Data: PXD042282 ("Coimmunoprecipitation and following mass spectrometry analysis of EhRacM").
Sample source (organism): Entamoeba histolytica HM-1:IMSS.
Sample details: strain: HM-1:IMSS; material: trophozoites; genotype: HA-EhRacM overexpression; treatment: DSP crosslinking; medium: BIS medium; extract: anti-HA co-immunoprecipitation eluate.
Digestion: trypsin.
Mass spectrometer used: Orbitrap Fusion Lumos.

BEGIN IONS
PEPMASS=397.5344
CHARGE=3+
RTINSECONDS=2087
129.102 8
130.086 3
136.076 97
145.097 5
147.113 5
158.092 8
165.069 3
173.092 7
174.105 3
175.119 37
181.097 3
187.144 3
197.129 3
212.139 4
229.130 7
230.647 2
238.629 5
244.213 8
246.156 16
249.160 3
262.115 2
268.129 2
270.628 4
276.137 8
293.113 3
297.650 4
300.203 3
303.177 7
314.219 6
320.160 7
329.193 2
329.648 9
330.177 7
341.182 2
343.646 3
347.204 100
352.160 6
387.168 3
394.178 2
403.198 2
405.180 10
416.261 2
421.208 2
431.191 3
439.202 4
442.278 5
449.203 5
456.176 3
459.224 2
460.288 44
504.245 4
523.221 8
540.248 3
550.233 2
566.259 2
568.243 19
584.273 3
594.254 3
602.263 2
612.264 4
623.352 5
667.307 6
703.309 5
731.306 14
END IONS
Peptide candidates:
1. M[+15.9949]KEYYITAR: 99%
PTMs: oxidation on M1
Molecular formula: C53H83N13O16S
Calculated monoisotopic mass: 1189.5801 Da
Bond coverage: 7 of 8
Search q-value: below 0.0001
Protein match: 60S ribosomal protein L18a (EHI_035600, C4LXZ0)
Neutral mass: 1189.581 Da
Order not shown by the fragments: M1-K2
Assigned peaks: 136.076 (Y immonium) | 145.097 (int(TA-CO)) | 158.092 (y1-NH3) | 173.092 (int(TA)) | 174.105 (y3 2+) | 175.119 (y1) | 212.139 (b2-CH4SO) | 229.130 (y2-NH3) | 230.647 (y4 2+) | 246.156 (y2) | 276.137 (b2) | 293.113 (int(EY)) | 303.177 (y5-H2O 2+) | 329.193 (y3-H2O) | 330.177 (y3-NH3) | 341.182 (b3-CH4SO) | 347.204 (y3) | 387.168 (b3-H2O) | 403.198 (int(KEY-H2O)) | 405.180 (b3) | 421.208 (int(KEY)) | 442.278 (y4-H2O) | 456.176 (int(EYY)) | 460.288 (y4) | 504.245 (b4-CH4SO) | 540.248 (a4) | 550.233 (b4-H2O) | 568.243 (b4) | 584.273 (int(KEYY)) | 623.352 (y5) | 667.307 (b5-CH4SO) | 703.309 (a5) | 731.306 (b5)